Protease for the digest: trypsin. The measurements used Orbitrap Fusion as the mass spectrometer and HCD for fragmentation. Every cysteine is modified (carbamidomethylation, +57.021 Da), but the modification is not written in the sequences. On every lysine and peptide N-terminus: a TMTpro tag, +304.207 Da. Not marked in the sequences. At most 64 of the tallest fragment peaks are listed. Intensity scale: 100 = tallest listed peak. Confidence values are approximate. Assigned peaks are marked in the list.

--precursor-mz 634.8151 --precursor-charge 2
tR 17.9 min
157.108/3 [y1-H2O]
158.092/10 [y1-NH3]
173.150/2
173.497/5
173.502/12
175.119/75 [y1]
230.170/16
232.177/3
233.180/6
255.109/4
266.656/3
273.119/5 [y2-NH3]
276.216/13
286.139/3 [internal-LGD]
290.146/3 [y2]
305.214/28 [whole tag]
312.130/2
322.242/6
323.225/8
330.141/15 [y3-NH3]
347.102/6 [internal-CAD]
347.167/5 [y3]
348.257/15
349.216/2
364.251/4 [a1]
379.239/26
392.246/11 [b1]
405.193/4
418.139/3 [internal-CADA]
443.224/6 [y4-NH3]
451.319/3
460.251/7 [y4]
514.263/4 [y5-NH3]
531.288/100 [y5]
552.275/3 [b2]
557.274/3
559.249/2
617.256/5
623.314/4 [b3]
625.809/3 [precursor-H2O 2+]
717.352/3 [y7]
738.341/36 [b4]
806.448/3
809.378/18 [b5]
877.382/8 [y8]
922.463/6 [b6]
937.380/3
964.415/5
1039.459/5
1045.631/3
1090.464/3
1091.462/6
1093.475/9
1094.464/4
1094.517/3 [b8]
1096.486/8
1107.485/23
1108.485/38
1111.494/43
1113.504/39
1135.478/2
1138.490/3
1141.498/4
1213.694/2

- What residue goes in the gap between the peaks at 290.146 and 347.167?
  Difference 57.021, in line with glycine (G) (residue mass 57.021).

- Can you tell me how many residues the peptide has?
  Residues: 9.

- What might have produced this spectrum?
  1) SCADALGDR: very strong

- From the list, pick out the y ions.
  y1, y2, y3, y4, y5, y7 and y8.

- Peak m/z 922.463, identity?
  The peak at m/z 922.463 is assigned to b6, which represents the first 6 residues (SCADAL), charge 1+.

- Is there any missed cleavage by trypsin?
  It has none.

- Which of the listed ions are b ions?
  b1, b2, b3, b4, b5, b6 and b8.